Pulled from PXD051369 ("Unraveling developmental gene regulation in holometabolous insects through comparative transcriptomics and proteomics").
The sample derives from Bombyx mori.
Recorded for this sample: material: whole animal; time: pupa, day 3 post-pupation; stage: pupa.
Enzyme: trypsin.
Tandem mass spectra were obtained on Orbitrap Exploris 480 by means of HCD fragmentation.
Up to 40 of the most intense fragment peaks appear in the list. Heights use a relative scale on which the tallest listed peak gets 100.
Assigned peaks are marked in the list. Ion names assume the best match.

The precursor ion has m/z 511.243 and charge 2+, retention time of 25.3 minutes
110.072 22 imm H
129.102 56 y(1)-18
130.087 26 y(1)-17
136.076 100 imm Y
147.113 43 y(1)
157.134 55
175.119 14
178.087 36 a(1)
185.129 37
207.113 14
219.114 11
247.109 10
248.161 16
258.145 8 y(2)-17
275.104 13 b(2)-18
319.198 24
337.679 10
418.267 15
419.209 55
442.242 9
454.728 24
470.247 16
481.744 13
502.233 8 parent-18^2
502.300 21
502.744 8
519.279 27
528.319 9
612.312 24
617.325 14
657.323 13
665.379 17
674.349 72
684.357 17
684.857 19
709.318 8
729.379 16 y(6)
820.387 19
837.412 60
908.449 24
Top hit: [Acetyl]-YSHM[Oxidation]VAQK
Estimated confidence: 30%